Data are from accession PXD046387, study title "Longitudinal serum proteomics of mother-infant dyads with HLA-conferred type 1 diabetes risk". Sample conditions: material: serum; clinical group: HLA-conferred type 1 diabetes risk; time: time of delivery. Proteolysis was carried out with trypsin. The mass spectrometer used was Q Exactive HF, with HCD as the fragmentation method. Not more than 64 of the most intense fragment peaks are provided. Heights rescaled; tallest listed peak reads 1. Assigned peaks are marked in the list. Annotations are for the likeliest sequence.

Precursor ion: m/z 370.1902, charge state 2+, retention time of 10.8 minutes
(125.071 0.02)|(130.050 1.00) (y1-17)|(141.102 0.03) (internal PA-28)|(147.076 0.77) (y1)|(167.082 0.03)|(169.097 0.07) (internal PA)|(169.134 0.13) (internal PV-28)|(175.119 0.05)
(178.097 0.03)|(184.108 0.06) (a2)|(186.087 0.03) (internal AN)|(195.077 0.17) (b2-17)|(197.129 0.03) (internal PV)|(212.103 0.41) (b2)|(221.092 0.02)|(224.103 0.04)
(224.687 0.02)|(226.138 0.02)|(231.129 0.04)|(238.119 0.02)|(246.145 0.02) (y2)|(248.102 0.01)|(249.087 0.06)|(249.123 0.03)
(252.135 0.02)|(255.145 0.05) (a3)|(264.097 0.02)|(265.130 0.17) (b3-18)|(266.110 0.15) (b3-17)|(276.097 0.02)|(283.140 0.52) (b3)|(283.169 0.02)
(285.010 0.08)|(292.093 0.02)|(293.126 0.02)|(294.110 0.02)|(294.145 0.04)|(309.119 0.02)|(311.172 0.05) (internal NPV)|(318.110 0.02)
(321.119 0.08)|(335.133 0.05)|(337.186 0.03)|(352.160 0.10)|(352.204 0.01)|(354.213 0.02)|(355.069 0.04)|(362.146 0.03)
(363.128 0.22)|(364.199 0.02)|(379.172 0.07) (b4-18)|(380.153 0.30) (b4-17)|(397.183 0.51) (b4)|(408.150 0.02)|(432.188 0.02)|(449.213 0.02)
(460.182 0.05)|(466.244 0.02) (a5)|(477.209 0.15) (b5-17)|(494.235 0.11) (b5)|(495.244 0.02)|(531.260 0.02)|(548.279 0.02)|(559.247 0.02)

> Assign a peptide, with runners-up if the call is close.
NPANPVQ
Estimated probability: 85%

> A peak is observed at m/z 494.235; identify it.
That peak, m/z 494.235, is b5: the first 5 residues (NPANP), charge 1+.

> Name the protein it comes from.
Haptoglobin (HP, P00738), residues 154 to 160 (other genes whose proteins hold it: 1).

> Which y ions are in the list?
y1 and y2.

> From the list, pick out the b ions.
b2, b3, b4 and b5.